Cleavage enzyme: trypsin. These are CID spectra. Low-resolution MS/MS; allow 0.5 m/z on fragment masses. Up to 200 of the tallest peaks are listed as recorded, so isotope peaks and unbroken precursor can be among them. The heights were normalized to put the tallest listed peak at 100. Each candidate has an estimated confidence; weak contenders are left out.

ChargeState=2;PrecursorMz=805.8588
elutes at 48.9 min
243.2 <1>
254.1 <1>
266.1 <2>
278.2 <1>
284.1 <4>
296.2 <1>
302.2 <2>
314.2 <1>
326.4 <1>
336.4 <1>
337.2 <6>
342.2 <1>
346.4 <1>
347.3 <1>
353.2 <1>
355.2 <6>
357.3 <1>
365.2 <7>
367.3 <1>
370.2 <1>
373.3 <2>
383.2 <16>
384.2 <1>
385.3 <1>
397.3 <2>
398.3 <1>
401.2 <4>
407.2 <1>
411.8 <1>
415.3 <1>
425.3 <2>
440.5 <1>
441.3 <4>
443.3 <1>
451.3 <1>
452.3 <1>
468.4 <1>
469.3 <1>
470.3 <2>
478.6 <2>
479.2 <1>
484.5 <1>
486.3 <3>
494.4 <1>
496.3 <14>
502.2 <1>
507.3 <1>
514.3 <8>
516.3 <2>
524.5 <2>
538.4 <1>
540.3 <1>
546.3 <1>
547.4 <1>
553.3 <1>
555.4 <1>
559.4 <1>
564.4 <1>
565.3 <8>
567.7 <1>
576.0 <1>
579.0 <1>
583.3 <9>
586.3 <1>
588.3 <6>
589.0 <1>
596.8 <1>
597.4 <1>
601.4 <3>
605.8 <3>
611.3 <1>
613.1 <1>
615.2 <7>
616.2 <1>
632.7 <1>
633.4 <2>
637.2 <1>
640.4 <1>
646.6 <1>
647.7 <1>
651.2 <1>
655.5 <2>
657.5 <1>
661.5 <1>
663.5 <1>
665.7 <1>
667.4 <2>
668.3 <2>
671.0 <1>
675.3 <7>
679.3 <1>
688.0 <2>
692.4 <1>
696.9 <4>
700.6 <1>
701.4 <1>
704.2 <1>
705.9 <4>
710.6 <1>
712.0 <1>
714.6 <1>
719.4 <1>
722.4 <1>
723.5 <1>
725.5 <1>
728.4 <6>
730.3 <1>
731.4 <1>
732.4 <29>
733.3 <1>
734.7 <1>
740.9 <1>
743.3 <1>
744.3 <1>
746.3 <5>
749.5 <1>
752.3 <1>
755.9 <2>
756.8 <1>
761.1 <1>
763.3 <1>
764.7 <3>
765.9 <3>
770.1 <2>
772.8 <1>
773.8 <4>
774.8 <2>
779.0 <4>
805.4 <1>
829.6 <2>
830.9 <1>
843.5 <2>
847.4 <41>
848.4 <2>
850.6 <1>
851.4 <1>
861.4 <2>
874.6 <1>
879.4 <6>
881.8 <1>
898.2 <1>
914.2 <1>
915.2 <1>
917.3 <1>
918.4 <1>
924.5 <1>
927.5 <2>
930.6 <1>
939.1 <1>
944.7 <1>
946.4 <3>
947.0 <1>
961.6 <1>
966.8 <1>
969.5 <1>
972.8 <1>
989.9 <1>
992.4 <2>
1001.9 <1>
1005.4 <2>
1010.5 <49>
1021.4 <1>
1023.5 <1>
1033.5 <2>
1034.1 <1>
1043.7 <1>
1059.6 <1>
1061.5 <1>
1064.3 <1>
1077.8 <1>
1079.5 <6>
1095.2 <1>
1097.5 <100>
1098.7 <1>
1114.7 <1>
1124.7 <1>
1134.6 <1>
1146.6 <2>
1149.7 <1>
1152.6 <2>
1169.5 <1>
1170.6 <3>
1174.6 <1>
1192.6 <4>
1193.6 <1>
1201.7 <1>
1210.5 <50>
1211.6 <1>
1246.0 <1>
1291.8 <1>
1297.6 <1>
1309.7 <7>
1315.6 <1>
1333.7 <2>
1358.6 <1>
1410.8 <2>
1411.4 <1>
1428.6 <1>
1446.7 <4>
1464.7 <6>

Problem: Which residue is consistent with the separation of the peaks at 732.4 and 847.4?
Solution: A residue mass of 115.0, that of aspartate (D), matches the observed gap of 115.0.

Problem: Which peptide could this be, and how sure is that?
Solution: {"EATVLSYDGSM(+15.99)YMK": "99%"}

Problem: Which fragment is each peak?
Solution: y3 441.3, y4 588.3, y5 675.3, y6 732.4, y7 847.4, y8 1010.5, y9 1097.5, y10 1210.5, y10++ 605.8, y11 1309.7, y11++ 655.5, y12++ 705.9, b4 401.2, b5 514.3, b6 601.4, b8 879.4, b11 1170.6, y8-H2O 992.4, y9-H2O 1079.5, y10-H2O 1192.6, b3-H2O 284.1, b4-H2O 383.2, b5-H2O 496.3, b6-H2O 583.3, b7-H2O 746.3, b11-H2O 1152.6, b13-H2O 1446.7, a5 486.3, b4-H2O M+1 384.2, y6 M+1 733.3, y7 M+1 848.4, y10-H2O M+1 1193.6, y10 M+1 1211.6

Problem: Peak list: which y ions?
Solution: y3, y4, y5, y6, y7, y8, y9, y10, y11 and y12.

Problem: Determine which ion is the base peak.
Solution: The peak at m/z 1097.5 is the ion y9, which here means the last 9 residues (SYDGSMYMK), charge 1+.

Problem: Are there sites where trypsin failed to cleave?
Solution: Count: 0.

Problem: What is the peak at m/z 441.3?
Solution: m/z 441.3: y3, the last 3 residues (YMK), charge 1+.